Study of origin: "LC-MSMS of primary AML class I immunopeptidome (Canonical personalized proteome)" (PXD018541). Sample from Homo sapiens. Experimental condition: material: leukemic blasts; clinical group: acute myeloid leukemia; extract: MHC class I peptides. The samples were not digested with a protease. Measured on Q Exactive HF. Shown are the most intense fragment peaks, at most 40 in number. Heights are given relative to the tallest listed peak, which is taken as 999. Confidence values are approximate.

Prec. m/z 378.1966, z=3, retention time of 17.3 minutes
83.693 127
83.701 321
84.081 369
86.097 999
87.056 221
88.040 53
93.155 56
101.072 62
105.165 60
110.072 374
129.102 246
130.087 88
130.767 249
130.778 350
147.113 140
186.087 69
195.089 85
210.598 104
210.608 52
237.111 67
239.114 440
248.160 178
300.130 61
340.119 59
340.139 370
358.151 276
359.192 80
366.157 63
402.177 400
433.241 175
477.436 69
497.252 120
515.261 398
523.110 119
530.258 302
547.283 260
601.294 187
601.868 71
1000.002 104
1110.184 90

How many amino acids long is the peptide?
10 amino acid residues.

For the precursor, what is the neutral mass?
1131.568 Da, i.e. (m/z − 1.00728) × 3.

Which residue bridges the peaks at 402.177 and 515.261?
The match is leucine or isoleucine (L/I): gap 113.084, residue mass 113.084.

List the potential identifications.
HTYLANGQTK, very high, 99%

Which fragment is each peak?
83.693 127 unknown
83.701 321 unknown
84.081 369 immonium K-NH3
86.097 999 immonium L/I
87.056 221 immonium N
88.040 53 unknown
93.155 56 unknown
101.072 62 immonium Q
105.165 60 unknown
110.072 374 immonium H
129.102 246 y1-H2O+
130.087 88 y1-NH3+
130.767 249 unknown
130.778 350 unknown
147.113 140 y1+
186.087 69 int AN
195.089 85 unknown
210.598 104 unknown
210.608 52 unknown
237.111 67 unknown
239.114 440 b2+
248.160 178 y2+
300.130 61 int NGQ
340.119 59 unknown
340.139 370 unknown
358.151 276 unknown
359.192 80 y3-NH3+
366.157 63 unknown
402.177 400 b3+
433.241 175 y4+
477.436 69 unknown
497.252 120 b4-H2O+
515.261 398 b4+
523.110 119 unknown
530.258 302 y5-NH3+
547.283 260 y5+
601.294 187 y6-NH3+
601.868 71 unknown
1000.002 104 unknown
1110.184 90 unknown

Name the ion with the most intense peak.
The ion immonium L/I gives the peak at m/z 86.097; it corresponds to the immonium ion of leucine or isoleucine.

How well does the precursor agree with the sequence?
+0.6 ppm, based on a calculated m/z of 378.1964.

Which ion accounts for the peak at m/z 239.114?
That peak, m/z 239.114, is b2+: the first 2 residues (HT), charge 1+.